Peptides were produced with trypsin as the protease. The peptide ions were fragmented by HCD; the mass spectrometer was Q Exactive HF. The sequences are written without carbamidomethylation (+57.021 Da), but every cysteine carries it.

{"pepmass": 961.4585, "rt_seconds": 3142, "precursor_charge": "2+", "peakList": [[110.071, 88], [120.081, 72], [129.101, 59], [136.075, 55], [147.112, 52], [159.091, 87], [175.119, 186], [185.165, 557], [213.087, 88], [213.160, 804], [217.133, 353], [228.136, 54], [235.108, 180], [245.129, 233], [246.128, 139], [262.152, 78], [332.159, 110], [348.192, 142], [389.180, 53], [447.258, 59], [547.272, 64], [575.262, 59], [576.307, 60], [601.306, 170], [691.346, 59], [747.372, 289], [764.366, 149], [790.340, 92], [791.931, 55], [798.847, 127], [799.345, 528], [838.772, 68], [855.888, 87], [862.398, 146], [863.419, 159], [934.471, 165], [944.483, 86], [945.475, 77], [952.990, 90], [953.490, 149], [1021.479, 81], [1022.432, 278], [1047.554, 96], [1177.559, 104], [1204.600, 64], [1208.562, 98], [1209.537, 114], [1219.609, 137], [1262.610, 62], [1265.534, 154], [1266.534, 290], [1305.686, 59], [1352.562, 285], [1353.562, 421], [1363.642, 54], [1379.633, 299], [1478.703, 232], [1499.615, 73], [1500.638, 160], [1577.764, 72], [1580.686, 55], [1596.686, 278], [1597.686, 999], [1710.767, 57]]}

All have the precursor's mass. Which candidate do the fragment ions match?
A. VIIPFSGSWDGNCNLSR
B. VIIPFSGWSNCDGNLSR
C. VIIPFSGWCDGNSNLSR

Selected: C, VIIPFSGWCDGNSNLSR. Count the b and y ions that match: 8 for A, 9 for B and 11 for C.

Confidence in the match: near certain
Peak identities:
| m/z | ion |
|---|---|
| 120.081 | imm. F |
| 159.091 | imm. W |
| 175.119 | y1 |
| 185.165 | a2 |
| 213.160 | b2 |
| 262.152 | y2 |
| 332.159 | int PFS |
| 389.180 | int PFSG |
| 575.262 | int PFSGW |
| 576.307 | y5 |
| 747.372 | y7 |
| 790.340 | y14-NH3 2+ |
| 798.847 | y14 2+ |
| 862.398 | y8 |
| 1022.432 | y9 |
| 1265.534 | y11 |
| 1352.562 | y12 |
| 1353.562 | y12 iso1 |
| 1596.686 | y14 |